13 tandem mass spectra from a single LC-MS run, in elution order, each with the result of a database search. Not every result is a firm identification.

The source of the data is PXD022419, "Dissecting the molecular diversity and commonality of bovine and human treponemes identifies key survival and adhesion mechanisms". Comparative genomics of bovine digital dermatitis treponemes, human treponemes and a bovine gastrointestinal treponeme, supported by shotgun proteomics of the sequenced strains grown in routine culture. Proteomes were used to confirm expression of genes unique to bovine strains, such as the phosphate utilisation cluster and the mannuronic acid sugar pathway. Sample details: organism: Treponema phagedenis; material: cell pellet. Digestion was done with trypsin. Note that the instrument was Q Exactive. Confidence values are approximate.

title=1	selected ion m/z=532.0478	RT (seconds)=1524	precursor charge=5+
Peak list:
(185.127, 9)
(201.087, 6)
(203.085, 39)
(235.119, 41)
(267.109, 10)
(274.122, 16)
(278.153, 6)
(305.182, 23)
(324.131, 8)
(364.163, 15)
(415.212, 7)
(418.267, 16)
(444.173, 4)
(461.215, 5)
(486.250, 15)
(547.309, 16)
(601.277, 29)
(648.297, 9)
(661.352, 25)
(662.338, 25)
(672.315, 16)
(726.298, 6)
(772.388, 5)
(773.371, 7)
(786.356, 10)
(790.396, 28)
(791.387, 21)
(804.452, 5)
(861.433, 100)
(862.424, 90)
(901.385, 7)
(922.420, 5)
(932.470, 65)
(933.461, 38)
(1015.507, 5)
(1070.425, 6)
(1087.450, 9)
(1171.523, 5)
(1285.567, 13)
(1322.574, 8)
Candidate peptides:
  LAPHEPVSSYHHNVGEDNADAHMK picked at isotope +1 (good, 90%)
Annotated peaks:
* 185.13 = b2
* 278.15 = y2
* 324.13 = int DAH
* 364.16 = int PHE
* 415.21 = y3
* 461.22 = int PHEP
* 486.25 = y4
* 601.28 = y5
* 672.32 = y6
* 786.36 = y7
* 901.39 = y8
* 1070.43 = y10-NH3
* 1087.45 = y10

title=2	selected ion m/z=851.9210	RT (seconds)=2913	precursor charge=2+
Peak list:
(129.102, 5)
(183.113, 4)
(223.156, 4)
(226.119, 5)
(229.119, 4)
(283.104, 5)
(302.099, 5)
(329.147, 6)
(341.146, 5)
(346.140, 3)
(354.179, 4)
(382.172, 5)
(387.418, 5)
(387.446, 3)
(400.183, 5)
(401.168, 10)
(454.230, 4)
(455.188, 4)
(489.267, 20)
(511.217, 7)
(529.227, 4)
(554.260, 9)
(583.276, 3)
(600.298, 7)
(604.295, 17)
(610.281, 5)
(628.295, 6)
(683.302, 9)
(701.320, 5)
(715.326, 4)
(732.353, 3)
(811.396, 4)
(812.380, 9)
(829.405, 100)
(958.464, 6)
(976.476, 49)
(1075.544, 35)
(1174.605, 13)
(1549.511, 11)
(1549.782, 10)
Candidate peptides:
  AGVGDEVVFPQN(+0.98)NVEK (good, 95%)
Annotated peaks:
* 129.10 = y1-H2O
* 226.12 = int PQ
* 229.12 = int EV
* 302.10 = int GDE
* 329.15 = int N(+0.98)NV
* 341.15 = int PQN(+0.98)
* 382.17 = b5-H2O
* 400.18 = b5
* 401.17 = int VGDE
* 455.19 = int PQN(+0.98)N
* 489.27 = y4
* 511.22 = b6-H2O
* 529.23 = b6
* 554.26 = int PQN(+0.98)NV
* 600.30 = a7
* 604.30 = y5
* 610.28 = b7-H2O
* 628.30 = b7
* 683.30 = int PQN(+0.98)NVE
* 715.33 = y6-NH3
* 732.35 = y6
* 811.40 = y7-H2O
* 812.38 = y7-NH3
* 829.41 = y7
* 958.46 = y8-H2O
* 976.48 = y8
* 1075.54 = y9
* 1174.61 = y10

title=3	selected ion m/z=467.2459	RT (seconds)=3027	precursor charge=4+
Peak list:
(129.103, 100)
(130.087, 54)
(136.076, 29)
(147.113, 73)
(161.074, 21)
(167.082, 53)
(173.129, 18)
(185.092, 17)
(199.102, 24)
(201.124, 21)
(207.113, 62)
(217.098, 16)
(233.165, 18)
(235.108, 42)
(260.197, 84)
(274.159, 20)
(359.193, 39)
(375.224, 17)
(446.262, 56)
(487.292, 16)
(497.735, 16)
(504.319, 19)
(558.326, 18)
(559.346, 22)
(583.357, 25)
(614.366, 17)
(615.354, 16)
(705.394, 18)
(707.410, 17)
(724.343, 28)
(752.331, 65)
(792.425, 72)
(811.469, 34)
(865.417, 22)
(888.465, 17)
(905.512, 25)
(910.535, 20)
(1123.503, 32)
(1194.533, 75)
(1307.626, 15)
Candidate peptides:
  IN(+0.98)GADKQHIEEAIADLK (good, 90%)
Annotated peaks:
* 129.10 = y1-H2O
* 130.09 = y1-NH3
* 147.11 = y1
* 201.12 = a2
* 260.20 = y2
* 375.22 = y3
* 446.26 = y4
* 559.35 = y5
* 865.42 = b8
* 888.47 = y8
* 1307.63 = b12

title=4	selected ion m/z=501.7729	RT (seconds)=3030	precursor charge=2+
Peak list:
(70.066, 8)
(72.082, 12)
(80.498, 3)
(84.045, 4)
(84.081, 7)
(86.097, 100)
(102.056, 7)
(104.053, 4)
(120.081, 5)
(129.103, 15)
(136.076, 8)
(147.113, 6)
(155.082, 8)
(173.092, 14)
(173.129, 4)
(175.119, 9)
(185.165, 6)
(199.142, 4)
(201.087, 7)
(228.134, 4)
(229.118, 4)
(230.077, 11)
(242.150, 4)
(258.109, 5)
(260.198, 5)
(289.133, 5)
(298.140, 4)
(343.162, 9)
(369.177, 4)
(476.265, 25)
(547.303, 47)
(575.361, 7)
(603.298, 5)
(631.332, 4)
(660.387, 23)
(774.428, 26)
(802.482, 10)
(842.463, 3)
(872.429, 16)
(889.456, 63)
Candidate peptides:
  IN(+0.98)NLAGLMR (firm, 99%)
Annotated peaks:
* 86.10 = L/I immonium
* 104.05 = M immonium
* 175.12 = y1
* 228.13 = int NL
* 229.12 = b2
* 230.08 = int N(+0.98)N
* 242.15 = int LAG
* 289.13 = y2-NH3
* 343.16 = b3
* 476.27 = y4
* 547.30 = y5
* 660.39 = y6
* 774.43 = y7
* 872.43 = y8-NH3
* 889.46 = y8

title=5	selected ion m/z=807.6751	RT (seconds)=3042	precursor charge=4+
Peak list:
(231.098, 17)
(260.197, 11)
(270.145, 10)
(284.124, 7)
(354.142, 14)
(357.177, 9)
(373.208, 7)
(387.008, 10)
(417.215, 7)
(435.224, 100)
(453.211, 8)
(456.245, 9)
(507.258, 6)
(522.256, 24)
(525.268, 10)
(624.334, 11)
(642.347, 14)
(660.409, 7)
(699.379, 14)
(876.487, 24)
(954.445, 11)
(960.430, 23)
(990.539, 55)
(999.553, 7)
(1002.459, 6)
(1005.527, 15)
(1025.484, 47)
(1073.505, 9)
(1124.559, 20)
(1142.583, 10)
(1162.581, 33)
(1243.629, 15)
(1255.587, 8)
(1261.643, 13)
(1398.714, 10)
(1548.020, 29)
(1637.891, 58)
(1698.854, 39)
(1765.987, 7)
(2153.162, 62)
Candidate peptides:
  AETEEGKQSISGGSVKPALLTHESEWTLLK picked at isotope +2 (good, 90%)
Annotated peaks:
* 260.20 = y2
* 284.12 = b3-H2O
* 354.14 = int HES
* 660.41 = y5
* 876.49 = y7
* 960.43 = b9
* 1005.53 = y8
* 1073.51 = b10
* 1142.58 = y9
* 1243.63 = y10
* 1637.89 = y14
* 1765.99 = y15
* 2153.16 = y20

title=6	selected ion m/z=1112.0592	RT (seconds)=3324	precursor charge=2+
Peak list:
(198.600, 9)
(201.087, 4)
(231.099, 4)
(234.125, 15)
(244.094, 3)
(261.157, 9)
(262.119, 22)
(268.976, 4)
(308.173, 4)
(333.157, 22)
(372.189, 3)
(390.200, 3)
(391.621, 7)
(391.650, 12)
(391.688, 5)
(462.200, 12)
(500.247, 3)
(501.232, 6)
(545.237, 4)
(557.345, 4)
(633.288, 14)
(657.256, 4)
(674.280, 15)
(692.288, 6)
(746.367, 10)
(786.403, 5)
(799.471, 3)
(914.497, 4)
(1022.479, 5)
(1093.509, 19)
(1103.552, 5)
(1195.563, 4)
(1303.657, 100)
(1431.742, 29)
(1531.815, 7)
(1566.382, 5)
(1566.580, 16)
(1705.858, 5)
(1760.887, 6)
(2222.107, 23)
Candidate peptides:
  NFAETEVKPIAFELDQENK picked at isotope +1 (firm, 99%)
Annotated peaks:
* 201.09 = int AE
* 231.10 = int ET
* 234.13 = a2
* 244.09 = int DQ
* 261.16 = y2
* 262.12 = b2
* 333.16 = b3
* 372.19 = y3-H2O
* 390.20 = y3
* 462.20 = b4
* 500.25 = y4-H2O
* 501.23 = y4-NH3
* 545.24 = b5-H2O
* 633.29 = y5
* 674.28 = b6-H2O
* 692.29 = b6
* 746.37 = y6
* 786.40 = b14-H2O++
* 1022.48 = y8
* 1093.51 = y9
* 1303.66 = y11
* 1431.74 = y12
* 1760.89 = y15
* 2222.11 = precursor

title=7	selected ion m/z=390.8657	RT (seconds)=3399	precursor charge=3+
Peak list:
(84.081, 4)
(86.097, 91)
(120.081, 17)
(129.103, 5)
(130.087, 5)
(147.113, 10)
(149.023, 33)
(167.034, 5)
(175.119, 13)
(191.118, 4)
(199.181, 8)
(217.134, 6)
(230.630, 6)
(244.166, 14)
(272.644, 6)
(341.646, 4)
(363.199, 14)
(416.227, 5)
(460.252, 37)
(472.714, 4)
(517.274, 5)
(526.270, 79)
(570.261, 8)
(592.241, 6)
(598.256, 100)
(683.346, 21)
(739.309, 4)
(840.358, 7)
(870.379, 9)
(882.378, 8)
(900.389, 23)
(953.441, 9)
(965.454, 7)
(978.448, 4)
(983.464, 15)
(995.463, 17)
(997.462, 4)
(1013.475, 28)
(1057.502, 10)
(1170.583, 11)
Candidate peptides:
  ILAFDIPSTR and a calcium ion in place of two protons (+37.947 Da), position not fixed by the fragments (good, 90%)
Annotated peaks:
* 86.10 = L/I immonium
* 120.08 = F immonium
* 175.12 = y1
* 199.18 = a2
* 230.63 = y4++
* 363.20 = y3
* 460.25 = y4
* 472.71 = y8++
* 570.26 = a5
* 598.26 = b5
* 1057.50 = y9
* 1170.58 = precursor

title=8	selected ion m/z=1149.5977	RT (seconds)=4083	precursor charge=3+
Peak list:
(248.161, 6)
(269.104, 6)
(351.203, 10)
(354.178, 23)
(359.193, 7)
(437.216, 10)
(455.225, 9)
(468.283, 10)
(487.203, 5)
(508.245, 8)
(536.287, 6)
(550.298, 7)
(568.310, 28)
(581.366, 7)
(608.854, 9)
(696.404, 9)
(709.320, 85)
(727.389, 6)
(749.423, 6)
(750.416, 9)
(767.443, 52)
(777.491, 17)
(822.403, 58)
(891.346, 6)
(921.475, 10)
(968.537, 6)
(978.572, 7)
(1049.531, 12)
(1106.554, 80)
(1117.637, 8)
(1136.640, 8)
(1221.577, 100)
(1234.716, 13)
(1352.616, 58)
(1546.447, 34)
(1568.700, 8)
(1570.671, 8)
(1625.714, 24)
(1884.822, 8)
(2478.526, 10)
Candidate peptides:
  AKPQQTIPIGTVLTLSATGSEMN(+0.98)GGAVISNMETK picked at isotope +1 (good, 90%)
Annotated peaks:
* 248.16 = y2
* 354.18 = int PQQ
* 359.19 = y3-H2O
* 455.23 = int PQQT
* 468.28 = int PIGTV
* 508.25 = y4
* 536.29 = b5-NH3
* 568.31 = int PQQTI
* 581.37 = int PIGTVL
* 608.85 = b12-H2O++
* 709.32 = y6
* 750.42 = b7-NH3
* 767.44 = b7
* 822.40 = y7
* 921.48 = y8
* 1049.53 = y10
* 1106.55 = y11
* 1117.64 = b11-H2O
* 1221.58 = y12
* 1234.72 = b12
* 1352.62 = y13
* 1568.70 = y15
* 1625.71 = y16
* 1884.82 = y19

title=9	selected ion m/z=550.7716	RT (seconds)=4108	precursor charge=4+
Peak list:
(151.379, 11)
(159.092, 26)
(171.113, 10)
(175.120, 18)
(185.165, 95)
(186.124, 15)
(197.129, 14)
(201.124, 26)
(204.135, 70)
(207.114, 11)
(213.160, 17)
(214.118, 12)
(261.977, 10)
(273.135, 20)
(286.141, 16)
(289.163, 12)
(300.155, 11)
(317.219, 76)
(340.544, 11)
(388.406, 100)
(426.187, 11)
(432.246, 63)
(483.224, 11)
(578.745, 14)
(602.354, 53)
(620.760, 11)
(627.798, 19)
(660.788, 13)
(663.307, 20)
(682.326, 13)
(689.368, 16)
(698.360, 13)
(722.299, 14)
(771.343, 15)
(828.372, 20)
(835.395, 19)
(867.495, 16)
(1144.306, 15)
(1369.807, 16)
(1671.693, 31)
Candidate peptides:
  IVNWLEEGFKNETGIDLGK plus a calcium ion in place of two protons (+37.947 Da), site not determined (tentative, 40%)
  none of these (tentative, 60%)
Annotated peaks:
* 159.09 = W immonium
* 171.11 = int GI
* 185.17 = a2
* 186.12 = y2-H2O
* 204.14 = y2
* 213.16 = b2
* 214.12 = int VN
* 286.14 = int GID
* 317.22 = y3
* 432.25 = y4
* 602.35 = y6
* 627.80 = b10++
* 663.31 = y17+++
* 828.37 = b14++
* 835.40 = y15-H2O++

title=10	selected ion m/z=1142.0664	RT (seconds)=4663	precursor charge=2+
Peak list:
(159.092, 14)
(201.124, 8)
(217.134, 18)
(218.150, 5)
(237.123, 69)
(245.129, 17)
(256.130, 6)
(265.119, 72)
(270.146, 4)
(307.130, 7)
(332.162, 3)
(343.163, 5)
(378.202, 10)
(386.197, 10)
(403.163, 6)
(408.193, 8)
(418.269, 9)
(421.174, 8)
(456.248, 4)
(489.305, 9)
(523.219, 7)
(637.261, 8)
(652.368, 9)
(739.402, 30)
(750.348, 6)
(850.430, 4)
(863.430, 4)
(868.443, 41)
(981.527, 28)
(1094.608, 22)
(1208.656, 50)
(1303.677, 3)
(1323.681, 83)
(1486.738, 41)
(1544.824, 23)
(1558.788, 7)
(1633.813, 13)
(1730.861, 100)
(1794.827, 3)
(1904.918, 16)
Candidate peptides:
  TYISSPFYN(+0.98)NLIESYASLAK picked at isotope +1 (good, 85%)
  none of these (speculative, 15%)
Annotated peaks:
* 201.12 = y2-NH3
* 217.13 = int PF-CO
* 218.15 = y2
* 237.12 = a2
* 245.13 = int PF
* 265.12 = b2
* 332.16 = int SPF
* 343.16 = int N(+0.98)NL
* 378.20 = b3
* 408.19 = int PFY
* 418.27 = y4
* 456.25 = int N(+0.98)NLI
* 489.31 = y5
* 523.22 = int PFYN(+0.98)
* 637.26 = int PFYN(+0.98)N
* 652.37 = y6
* 739.40 = y7
* 750.35 = int PFYN(+0.98)NL
* 850.43 = y8-H2O
* 868.44 = y8
* 981.53 = y9
* 1094.61 = y10
* 1208.66 = y11
* 1323.68 = y12
* 1486.74 = y13
* 1633.81 = y14
* 1730.86 = y15
* 1904.92 = y17

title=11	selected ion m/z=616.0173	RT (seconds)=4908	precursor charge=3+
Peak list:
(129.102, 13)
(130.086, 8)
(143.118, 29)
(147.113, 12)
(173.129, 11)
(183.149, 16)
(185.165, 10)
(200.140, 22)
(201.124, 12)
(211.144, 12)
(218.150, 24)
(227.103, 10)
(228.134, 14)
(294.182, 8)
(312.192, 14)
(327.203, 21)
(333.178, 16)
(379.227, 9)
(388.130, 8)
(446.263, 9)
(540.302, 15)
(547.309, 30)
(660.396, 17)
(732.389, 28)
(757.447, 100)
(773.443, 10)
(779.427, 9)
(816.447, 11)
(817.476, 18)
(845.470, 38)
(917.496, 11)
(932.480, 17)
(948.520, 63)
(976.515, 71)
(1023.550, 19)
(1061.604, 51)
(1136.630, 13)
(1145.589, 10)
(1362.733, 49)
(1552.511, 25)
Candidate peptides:
  GITVLPEIMIPLTIDAK and a sodium ion in place of a proton (+21.982 Da), position not fixed by the fragments (good, 90%)
Annotated peaks:
* 129.10 = y1-H2O
* 130.09 = y1-NH3
* 143.12 = a2
* 147.11 = y1
* 183.15 = int LP-CO
* 200.14 = y2-H2O
* 201.12 = y2-NH3
* 211.14 = int LP
* 218.15 = y2
* 294.18 = int PLT-H2O
* 312.19 = int PLT
* 333.18 = y3
* 379.23 = y7++
* 446.26 = y4
* 540.30 = int PLTID
* 547.31 = y5
* 660.40 = y6
* 732.39 = b7
* 757.45 = y7
* 779.43 = y14-NH3++
* 817.48 = a8
* 845.47 = b8
* 948.52 = a9
* 976.52 = b9
* 1362.73 = y12

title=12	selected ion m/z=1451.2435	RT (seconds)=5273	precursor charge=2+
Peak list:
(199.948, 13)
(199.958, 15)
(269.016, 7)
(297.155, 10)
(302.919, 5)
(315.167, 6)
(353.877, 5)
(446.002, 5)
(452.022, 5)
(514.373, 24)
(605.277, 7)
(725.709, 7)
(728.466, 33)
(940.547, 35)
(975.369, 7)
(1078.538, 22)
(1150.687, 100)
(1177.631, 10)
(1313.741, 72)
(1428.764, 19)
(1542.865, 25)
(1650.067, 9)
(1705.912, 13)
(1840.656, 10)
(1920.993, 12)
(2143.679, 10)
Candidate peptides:
  INSITESSFSEYLDYPLPDVDLLIR picked at isotope +2 (good, 90%)
Annotated peaks:
* 297.16 = b3-H2O
* 315.17 = b3
* 514.37 = y4
* 728.47 = y6
* 940.55 = y8
* 1150.69 = y10
* 1313.74 = y11
* 1428.76 = y12
* 1920.99 = y16

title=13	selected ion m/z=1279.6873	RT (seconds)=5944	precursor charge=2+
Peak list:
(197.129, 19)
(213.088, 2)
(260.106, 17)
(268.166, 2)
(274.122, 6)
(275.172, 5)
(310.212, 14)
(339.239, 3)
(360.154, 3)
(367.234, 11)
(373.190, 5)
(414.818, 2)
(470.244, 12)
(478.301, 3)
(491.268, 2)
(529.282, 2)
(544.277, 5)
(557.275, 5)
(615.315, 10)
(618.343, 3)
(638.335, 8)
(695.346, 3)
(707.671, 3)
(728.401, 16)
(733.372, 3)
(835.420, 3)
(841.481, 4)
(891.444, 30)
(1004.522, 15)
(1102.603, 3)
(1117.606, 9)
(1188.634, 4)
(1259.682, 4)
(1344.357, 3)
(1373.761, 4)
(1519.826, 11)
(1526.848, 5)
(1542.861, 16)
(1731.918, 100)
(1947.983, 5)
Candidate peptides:
  GIPVIC(+57.02)SVPDFLAALIGTDTLEAGK picked at isotope +1 (firm, 99%)
Annotated peaks:
* 197.13 = int PV
* 213.09 = int PD
* 268.17 = b3
* 274.12 = int IC(+57.02)
* 275.17 = y3
* 310.21 = int IPV
* 339.24 = a4
* 360.15 = int PDF
* 367.23 = b4
* 373.19 = int VIC(+57.02)
* 470.24 = int PVIC(+57.02)
* 544.28 = int PDFLA
* 557.28 = int PVIC(+57.02)S
* 615.32 = int PDFLAA
* 618.34 = y6
* 733.37 = y7
* 891.44 = y9
* 1004.52 = y10
* 1117.61 = y11
* 1188.63 = y12
* 1259.68 = y13
* 1519.83 = y15
* 1731.92 = y17